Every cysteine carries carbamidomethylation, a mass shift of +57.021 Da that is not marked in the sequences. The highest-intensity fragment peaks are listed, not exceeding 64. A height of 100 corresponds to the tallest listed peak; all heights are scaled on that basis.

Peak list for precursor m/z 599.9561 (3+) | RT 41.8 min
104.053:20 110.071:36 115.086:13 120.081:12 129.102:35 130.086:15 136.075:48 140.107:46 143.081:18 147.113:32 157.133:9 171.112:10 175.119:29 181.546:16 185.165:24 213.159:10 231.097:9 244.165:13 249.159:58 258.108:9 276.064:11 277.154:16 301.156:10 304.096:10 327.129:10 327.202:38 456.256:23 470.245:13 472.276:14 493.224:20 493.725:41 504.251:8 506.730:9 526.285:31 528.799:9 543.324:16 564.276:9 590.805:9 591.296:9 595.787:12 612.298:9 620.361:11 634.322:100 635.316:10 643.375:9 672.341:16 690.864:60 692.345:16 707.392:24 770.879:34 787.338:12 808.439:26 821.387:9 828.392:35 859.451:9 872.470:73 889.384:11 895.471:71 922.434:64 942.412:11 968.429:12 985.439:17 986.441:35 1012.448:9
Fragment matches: 175.119 -> y1 | 456.256 -> y4 | 526.285 -> y9^2 | 590.805 -> y10^2 | 634.322 -> y11^2 | 690.864 -> y12^2 | 770.879 -> y13^2 | 828.392 -> y14^2 | 143.081 -> b2 | 258.108 -> b3 | 115.086 -> a2
Suggested sequence: AADCISEPVNREPPSR (0.99)
Precursor error: -0.6 ppm | Explained intensity: 25% | Cleavages seen: 8 of 15 | Organism: Homo sapiens

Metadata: The study covers Escherichia coli and Homo sapiens. Sample details: strain: A549; material: cells; treatment: no fixation; dose: 1 mM labeling reagent; time: 30 min labeling; medium: Ham's F-12K with 10% FBS. Peptides were produced with trypsin as the protease. Instrument used: Orbitrap Eclipse. Fragmentation used: HCD.